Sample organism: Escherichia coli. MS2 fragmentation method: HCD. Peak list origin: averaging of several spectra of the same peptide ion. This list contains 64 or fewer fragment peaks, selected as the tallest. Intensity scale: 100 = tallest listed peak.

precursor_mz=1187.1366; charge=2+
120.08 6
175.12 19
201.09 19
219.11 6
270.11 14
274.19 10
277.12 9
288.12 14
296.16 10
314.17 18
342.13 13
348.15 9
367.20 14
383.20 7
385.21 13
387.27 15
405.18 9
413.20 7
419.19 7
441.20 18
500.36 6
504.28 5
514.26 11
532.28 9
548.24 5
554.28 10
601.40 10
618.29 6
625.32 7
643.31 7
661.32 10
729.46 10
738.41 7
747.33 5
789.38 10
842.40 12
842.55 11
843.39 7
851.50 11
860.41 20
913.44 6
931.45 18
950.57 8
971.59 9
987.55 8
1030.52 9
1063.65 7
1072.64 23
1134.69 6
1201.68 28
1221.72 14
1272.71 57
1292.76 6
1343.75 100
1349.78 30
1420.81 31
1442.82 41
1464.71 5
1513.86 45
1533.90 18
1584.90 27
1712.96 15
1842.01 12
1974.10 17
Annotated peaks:
immonium F	120.08
y1	175.12
b2	201.09
AF internal	219.11
y2	274.19
FE internal	277.12
b3-H2O	296.16
b3	314.17
AFE internal	348.15
b4-H2O	367.20
b4	385.21
y3	387.27
FEQ internal	405.18
y4	500.36
a5	504.28
b5-H2O	514.26
b5	532.28
y5	601.40
b6-H2O	643.31
b6	661.32
y6	729.46
b7	789.38
b8-H2O	842.40
y7	842.55
b8-NH3	843.39
b8	860.41
b9-H2O	913.44
b9	931.45
y8	971.59
b10	1030.52
y9	1072.64
y10	1201.68
y11	1272.71
y12	1343.75
y13	1442.82
y14	1513.86
y15	1584.90
y16	1712.96
y17	1842.01
Putative peptide: EALAFEQAAVAAETELQTLLVR
Assignment confidence: high
Lower-ranked matches: n/a
PTMs: none | Chemical formula: C105H173N27O35 | Explained intensity: 71% | Order not shown by the fragments: E1-A2